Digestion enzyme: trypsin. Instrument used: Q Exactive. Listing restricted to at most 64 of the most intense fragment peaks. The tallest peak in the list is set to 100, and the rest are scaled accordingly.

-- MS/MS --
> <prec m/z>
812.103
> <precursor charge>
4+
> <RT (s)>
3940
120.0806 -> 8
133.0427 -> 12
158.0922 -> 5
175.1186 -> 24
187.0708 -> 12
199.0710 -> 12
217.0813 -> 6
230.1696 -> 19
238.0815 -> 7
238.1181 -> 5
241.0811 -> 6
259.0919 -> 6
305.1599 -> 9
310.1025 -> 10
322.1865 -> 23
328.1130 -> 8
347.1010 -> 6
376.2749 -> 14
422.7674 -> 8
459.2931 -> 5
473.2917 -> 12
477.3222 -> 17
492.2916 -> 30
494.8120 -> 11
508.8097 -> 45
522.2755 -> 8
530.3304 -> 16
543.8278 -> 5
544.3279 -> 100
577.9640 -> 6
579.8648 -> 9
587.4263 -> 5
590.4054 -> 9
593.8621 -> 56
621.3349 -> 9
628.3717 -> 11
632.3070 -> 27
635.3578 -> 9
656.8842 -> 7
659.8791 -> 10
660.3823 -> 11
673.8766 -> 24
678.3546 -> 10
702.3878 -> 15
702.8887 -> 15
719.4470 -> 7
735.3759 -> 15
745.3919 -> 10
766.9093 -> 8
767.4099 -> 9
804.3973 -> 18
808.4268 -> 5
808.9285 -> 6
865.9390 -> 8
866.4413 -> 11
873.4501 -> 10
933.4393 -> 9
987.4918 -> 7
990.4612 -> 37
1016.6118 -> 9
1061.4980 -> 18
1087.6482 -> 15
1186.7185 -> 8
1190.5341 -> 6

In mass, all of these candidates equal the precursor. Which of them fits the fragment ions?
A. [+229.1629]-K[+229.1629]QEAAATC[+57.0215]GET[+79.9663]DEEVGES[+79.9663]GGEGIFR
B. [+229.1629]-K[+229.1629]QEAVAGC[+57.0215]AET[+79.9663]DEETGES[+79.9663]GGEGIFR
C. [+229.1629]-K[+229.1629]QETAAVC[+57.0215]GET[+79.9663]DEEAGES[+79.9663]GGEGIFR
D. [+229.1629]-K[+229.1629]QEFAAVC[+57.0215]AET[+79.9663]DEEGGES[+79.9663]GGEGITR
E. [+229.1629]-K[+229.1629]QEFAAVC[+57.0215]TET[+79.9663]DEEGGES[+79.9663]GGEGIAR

Option: C; peptide: [+229.1629]-K[+229.1629]QETAAVC[+57.0215]GET[+79.9663]DEEAGES[+79.9663]GGEGIFR.

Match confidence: 90%
Fragment assignments: 120.08 is F immonium; 133.04 is C(cam) immonium; 158.09 is y1-NH3; 175.12 is y1; 187.07 is internal-GE; 230.17 is whole tag; 241.08 is internal-EE-H2O; 259.09 is internal-EE; 305.16 is y2-NH3; 322.19 is y2; 347.10 is internal-C[+57.0215]GE; 422.77 is b3²⁺; 473.29 is b4²⁺; 492.29 is y4; 508.81 is b5²⁺; 544.33 is b6²⁺; 587.43 is b1; 593.86 is b7²⁺; 621.33 is y5; 673.88 is b8²⁺; 678.35 is y6; 702.39 is b9²⁺; 702.89 is b9²⁺+i; 735.38 is y7; 766.91 is b10²⁺; 767.41 is b10²⁺+i; 804.40 is y8-H3PO4; 808.43 is b11-H3PO4²⁺; 808.93 is b11-H3PO4²⁺+i; 865.94 is b12-H3PO4²⁺; 866.44 is b12-H3PO4²⁺+i; 933.44 is y9-H3PO4; 990.46 is y10-H3PO4; 1016.61 is b5; 1061.50 is y11-H3PO4; 1087.65 is b6; 1186.72 is b7; 1190.53 is y12-H3PO4